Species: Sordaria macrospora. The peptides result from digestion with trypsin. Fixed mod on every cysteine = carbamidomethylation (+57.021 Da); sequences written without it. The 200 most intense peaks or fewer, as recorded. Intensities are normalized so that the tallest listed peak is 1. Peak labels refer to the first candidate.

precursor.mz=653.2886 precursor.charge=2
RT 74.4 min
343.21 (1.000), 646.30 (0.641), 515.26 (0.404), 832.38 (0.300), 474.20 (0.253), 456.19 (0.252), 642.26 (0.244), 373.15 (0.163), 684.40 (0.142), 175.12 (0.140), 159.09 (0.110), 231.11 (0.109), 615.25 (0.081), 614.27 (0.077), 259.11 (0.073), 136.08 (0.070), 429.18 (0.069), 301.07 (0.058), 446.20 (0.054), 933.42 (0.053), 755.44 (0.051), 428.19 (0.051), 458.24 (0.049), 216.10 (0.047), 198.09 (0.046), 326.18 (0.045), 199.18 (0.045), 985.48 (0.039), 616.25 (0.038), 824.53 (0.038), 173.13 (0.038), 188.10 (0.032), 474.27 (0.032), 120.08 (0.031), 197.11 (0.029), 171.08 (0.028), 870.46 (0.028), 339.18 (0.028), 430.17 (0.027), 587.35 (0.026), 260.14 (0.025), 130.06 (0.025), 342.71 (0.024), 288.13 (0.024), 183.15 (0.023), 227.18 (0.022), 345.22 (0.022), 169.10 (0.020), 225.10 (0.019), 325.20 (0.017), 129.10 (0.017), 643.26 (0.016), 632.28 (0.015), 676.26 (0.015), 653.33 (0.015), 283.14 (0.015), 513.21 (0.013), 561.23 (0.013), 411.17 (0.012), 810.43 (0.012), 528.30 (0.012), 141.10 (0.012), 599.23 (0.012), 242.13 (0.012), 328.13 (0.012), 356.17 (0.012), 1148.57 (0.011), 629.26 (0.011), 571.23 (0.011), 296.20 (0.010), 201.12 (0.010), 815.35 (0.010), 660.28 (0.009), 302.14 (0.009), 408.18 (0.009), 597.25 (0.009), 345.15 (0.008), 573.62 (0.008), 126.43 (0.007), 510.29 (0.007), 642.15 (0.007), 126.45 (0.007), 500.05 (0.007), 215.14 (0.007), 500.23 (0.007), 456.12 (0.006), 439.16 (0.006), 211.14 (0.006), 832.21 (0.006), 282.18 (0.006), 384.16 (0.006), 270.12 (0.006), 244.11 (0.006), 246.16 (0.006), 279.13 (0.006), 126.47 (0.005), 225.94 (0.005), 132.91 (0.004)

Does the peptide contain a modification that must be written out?
Yes, list cyclisation to pyroglutamate on the N-terminus.

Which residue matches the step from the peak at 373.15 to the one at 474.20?
The step is 101.05; threonine (T) has residue mass 101.05 and matches it.

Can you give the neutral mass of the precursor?
M = (m/z − 1.00728) × 2 = 1304.563 Da.

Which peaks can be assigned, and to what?
175.12 → y1 +R
246.16 → y2 +A
343.21 → y3 +P
458.24 → y4 +D
515.26 → y5 +G
646.30 → y6 +M
832.38 → y7 +W
933.42 → y8 +T
259.11 → b2 +(pyro)-QF
373.15 → b3 +N
474.20 → b4 +T
660.28 → b5 +W
325.20 → y3-H2O
326.18 → y3-NH3
815.35 → y7-NH3
408.18 → y7-NH3++
456.19 → b4-H2O
642.26 → b5-H2O
643.26 → b5-NH3
231.11 → a2
345.15 → a3
446.20 → a4
632.28 → a5
141.10 → internal PA-CO
169.10 → internal PA
188.10 → internal NT-CO
198.09 → internal NT-H2O
216.10 → internal NT
260.14 → internal TW-CO
288.13 → internal TW
159.09 → imm(W)

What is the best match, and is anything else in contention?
{"(pyro)-QFNTWMGDPAR": "99%"}

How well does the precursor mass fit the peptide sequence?
Taking 653.2877 as the calculated m/z, the error equals +1.4 ppm.

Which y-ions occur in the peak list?
y1, y2, y3, y4, y5, y6, y7 and y8.

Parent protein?
4-aminobutyrate aminotransferase (SMACR_01953, A0A8S8ZN27), residues 395 to 405.

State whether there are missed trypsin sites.
No missed cleavages.